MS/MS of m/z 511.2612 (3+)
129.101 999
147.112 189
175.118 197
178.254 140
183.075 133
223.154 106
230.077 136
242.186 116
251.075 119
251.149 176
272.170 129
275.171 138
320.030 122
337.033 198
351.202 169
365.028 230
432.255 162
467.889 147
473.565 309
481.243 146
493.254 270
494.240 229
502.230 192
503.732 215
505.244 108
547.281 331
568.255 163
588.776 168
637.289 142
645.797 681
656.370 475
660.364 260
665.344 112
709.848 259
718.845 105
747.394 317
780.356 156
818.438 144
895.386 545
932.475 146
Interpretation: LKNDENASLDKER (prob. 99%)
PTMs: none
Elemental formula: C62H106N20O25
Precursor error: -1.3 ppm
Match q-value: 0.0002
Stretches of unproven order: D4-E5, K11-E12
Peak identities:
175.12 y1
242.19 b2
432.26 y3
473.57 y12+++
493.25 b9++
547.28 y4
588.78 y10++
637.29 y11-NH3++
645.80 y11++
660.36 y5
709.85 y12++
747.39 y6
818.44 y7
932.48 y8

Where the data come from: Sample details: organism: Saccharomyces cerevisiae. The sample was digested using trypsin. Peptides were fragmented with HCD.